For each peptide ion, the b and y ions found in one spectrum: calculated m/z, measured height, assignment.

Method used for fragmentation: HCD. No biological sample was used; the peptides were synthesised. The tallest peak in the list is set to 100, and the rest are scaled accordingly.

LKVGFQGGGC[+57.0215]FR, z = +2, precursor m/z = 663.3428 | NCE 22
1084.499[100] <y10>
985.431[71] <y9>
242.186[60] <b2>
653.282[49] <y6>
606.801[36] <y11^2>
781.341[32] <y7>
341.255[29] <b3>
542.753[22] <y10^2>
928.409[17] <y8>
673.403[13] <b6>
545.345[12] <b5>
1151.567[6] <b11>
175.119[6] <y1>
596.261[6] <y5>
398.276[5] <b4>
730.425[3] <b7>

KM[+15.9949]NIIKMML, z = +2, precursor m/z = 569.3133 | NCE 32
616.349[100] <b5>
263.142[91] <y2>
522.278[79] <y4>
438.246[78] <b7^2>
744.444[67] <b6>
503.265[57] <b4>
503.766[55] <b8^2>
132.102[49] <y1>
875.484[47] <b7>
1009.524[30] <y8>
635.362[28] <y5>
276.138[27] <b2>

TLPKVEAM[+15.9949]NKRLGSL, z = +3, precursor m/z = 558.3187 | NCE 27
729.909[100] <y13^2>
215.139[19] <b2>
617.335[13] <y11^2>
681.382[7] <y12^2>
771.427[4] <b14^2>
503.279[4] <y9^2>
567.800[3] <y10^2>
132.102[2] <y1>
545.341[2] <y5>
787.478[1] <y7>
668.398[1] <b6>
1134.594[1] <y10>
739.435[1] <b7>
389.239[1] <y4>
219.134[1] <y2>
1233.662[1] <y11>
1005.551[1] <y9>
467.761[1] <y8^2>
394.243[1] <y7^2>
786.451[1] <y14^2>
934.514[1] <y8>
312.192[1] <b3>

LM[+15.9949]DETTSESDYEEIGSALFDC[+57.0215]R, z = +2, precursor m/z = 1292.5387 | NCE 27
925.420[100] <y8>
1038.504[32] <y9>
1167.546[32] <y10>
597.245[28] <y4>
710.329[21] <y5>
1459.652[19] <y12>
868.398[18] <y7>
335.150[18] <y2>
781.366[18] <y6>
450.177[16] <y3>
1661.711[15] <y14>
1296.589[9] <y11>
923.366[8] <b8>
1574.679[8] <y13>
261.127[8] <b2>
707.292[6] <b6>
606.244[5] <b5>

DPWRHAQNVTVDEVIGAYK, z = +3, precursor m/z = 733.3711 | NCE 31
503.236[100] <b8^2>
1094.573[66] <y10>
446.215[57] <b7^2>
894.457[56] <y8>
993.513[44] <y17^2>
993.525[44] <y9>
552.770[42] <b9^2>
438.235[38] <y4>
551.319[27] <y5>
774.863[26] <b13^2>
310.176[20] <y2>
779.430[19] <y7>
652.828[17] <b11^2>
763.363[16] <b6>
692.326[14] <b5>
710.342[13] <b12^2>
650.387[13] <y6>
147.113[13] <y1>
603.294[12] <b10^2>
824.397[12] <b14^2>
382.185[11] <b6^2>
381.213[9] <y3>
909.450[7] <b16^2>
555.267[7] <b4>
1307.684[7] <y12>
1193.641[6] <y11>
900.474[6] <y16^2>
1104.533[6] <b9>
346.667[6] <b5^2>
1005.465[5] <b8>
213.087[2] <b2>

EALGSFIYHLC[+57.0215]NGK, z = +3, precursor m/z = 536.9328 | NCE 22
648.314[100] <y11^2>
704.856[32] <y12^2>
619.803[31] <y10^2>
576.287[22] <y9^2>
201.087[9] <b2>
502.753[8] <y8^2>
446.211[6] <y7^2>
891.414[3] <y7>
728.351[3] <y6>
740.374[3] <y13^2>
591.292[3] <y5>
314.171[2] <b3>
478.208[2] <y4>
364.679[1] <y6^2>
147.113[1] <y1>
204.134[1] <y2>
318.177[1] <y3>
1004.498[1] <y8>

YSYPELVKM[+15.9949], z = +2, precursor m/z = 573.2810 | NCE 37
294.148[100] <y2>
732.396[67] <y6>
366.702[53] <y6^2>
251.103[39] <b2>
393.217[33] <y3>
506.301[29] <y4>
166.053[27] <y1>
635.343[20] <y5>
895.459[6] <y7>
982.491[5] <y8>
448.233[4] <y7^2>

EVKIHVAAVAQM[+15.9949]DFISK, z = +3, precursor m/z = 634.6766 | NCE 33
234.145[100] <y2>
955.455[96] <y8>
607.356[65] <b5>
756.360[64] <y6>
424.753[57] <b8^2>
389.235[42] <b7^2>
609.324[42] <y5>
884.418[40] <y7>
494.297[39] <y4>
848.499[38] <b8>
147.113[36] <y1>
347.229[35] <y3>
1054.524[26] <y9>
1125.561[22] <y10>
1196.598[17] <y11>
229.118[16] <b2>
706.425[15] <b6>
353.716[14] <b6^2>
947.567[13] <b9>
777.462[13] <b7>
304.182[12] <b5^2>
478.231[12] <y8^2>
442.713[11] <y7^2>
837.456[7] <y15^2>
1018.604[7] <b10>
470.297[6] <b4>
1295.666[4] <y12>

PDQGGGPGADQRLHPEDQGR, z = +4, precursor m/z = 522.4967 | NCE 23
582.947[100] <y17^3>
351.164[99] <y6^2>
625.633[95] <y18^3>
663.976[80] <y19^3>
412.546[79] <y10^3>
693.829[66] <b14^2>
213.087[45] <b2>
341.146[24] <b3>
563.940[23] <y16^3>
852.348[18] <b10>
701.321[13] <y6>
462.888[12] <b14^3>
525.926[12] <y14^3>
576.596[11] <b17^3>
544.933[9] <y15^3>
675.829[9] <y11^2>
360.199[8] <y3>
475.226[8] <y4>
538.254[7] <b16^3>
398.167[5] <b4>
873.917[5] <y17^2>
618.316[5] <y10^2>
625.300[4] <b13^2>
788.385[4] <y14^2>
739.858[4] <y13^2>
476.236[3] <y8^2>

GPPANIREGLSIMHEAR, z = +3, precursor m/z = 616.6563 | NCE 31
847.444[100] <y15^2>
155.081[13] <b2>
798.917[10] <y14^2>
763.399[7] <y13^2>
246.156[5] <y2>
512.258[5] <y4>
175.119[5] <y1>
643.298[4] <y5>
843.414[3] <y7>
252.134[2] <b3>
756.382[2] <y6>
706.377[2] <y12^2>
323.171[1] <b4>
422.211[1] <y7^2>
256.632[1] <y4^2>
375.199[1] <y3>
649.835[1] <y11^2>
322.153[1] <y5^2>
546.793[1] <b11^2>
503.277[1] <b10^2>

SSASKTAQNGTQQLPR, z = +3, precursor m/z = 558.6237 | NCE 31
272.172[100] <y2>
641.373[88] <y5>
513.314[88] <y4>
175.071[67] <b2>
799.442[54] <y7>
385.256[49] <y3>
750.400[32] <y14^2>
175.119[26] <y1>
761.379[21] <b8>
913.485[15] <y8>
633.320[15] <b7>
714.881[14] <y13^2>
562.283[13] <b6>
517.249[9] <b11^2>
793.916[7] <y15^2>
246.108[7] <b3>
932.443[6] <b10>
333.140[6] <b4>
581.278[5] <b12^2>
1213.628[5] <y11>
461.235[5] <b5>
321.190[5] <y5^2>
466.725[4] <b10^2>
607.318[4] <y11^2>
257.161[3] <y4^2>
381.193[3] <b8^2>

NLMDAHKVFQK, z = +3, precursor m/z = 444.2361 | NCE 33
147.113[100] <y1>
552.287[61] <y9^2>
486.767[55] <y8^2>
649.403[41] <y5>
521.308[33] <y4>
422.240[30] <y3>
429.253[29] <y7^2>
393.735[28] <y6^2>
972.526[18] <y8>
786.462[17] <y6>
275.171[17] <y2>
228.134[14] <b2>
325.205[10] <y5^2>
857.499[8] <y7>